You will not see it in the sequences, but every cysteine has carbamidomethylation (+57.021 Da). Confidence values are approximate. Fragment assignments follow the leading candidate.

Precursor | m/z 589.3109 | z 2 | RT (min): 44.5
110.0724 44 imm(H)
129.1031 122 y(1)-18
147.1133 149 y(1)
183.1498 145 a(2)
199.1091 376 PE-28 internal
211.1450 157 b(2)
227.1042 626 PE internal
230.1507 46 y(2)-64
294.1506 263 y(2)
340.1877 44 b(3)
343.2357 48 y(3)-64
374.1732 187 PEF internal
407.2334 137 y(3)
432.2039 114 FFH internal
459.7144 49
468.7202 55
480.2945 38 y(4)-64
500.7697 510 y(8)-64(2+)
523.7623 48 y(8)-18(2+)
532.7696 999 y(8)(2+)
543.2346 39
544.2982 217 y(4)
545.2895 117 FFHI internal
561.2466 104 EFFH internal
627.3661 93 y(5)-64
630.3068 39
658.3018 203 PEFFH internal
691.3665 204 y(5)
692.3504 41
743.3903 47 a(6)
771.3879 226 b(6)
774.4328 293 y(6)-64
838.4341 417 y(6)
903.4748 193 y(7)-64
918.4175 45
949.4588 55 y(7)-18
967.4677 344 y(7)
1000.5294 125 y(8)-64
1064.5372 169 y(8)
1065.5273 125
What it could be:
1) IPEFFHIM[+15.9949]K	0.99
Monoisotopic mass: 1176.6002 Da; Explained intensity: 95%; Order not fixed by the main ion series: none

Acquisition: The biological material was derived from Homo sapiens. Fragment ions were generated by HCD.